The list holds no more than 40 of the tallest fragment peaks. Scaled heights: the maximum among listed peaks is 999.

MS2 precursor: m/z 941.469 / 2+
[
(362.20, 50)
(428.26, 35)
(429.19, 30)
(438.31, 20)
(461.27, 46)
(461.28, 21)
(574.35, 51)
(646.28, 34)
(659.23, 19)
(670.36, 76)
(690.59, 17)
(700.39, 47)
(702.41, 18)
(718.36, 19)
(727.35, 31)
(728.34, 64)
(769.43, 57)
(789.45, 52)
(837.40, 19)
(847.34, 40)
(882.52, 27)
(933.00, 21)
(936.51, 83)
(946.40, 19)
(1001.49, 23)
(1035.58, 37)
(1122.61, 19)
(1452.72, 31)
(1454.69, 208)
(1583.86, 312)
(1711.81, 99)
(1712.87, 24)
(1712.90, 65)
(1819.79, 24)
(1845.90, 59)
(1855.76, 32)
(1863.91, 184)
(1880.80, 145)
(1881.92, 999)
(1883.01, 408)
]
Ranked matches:
1. AVDGSTDGGSVFSQLVQSK [0.99]
Chemical formula: C79H128N22O31
Calculated monoisotopic mass: 1880.9116 Da
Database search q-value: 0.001
Source protein: Capsid and scaffold protein (A0A6M4B771)
Protein positions: 326-344
Measured neutral mass: 1880.923 Da
Termini: one end was not made by the enzyme
Residues the ladder does not order: A1-V2, D3-S5, T6-G9, Q17-K19
Marked peaks:
362.20: y3
461.27: y4
574.35: y5
702.41: y6
718.36: y14-NH3(2+)
789.45: y7
847.34: b10
936.51: y8
946.40: b11
1035.58: y9
1122.61: y10
1452.72: y14
1711.81: y17
1881.92: precursor

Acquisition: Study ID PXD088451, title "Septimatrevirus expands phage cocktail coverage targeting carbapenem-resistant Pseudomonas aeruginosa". Septimatrevirus and Pbunavirus phages were isolated and characterized for host range against carbapenem-resistant Pseudomonas aeruginosa, cytotoxicity and cocktail stability. Proteomics was used to characterize a purified phage preparation (virion proteins); a single run is deposited. Protease for the digest: trypsin. Recorded on timsTOF HT.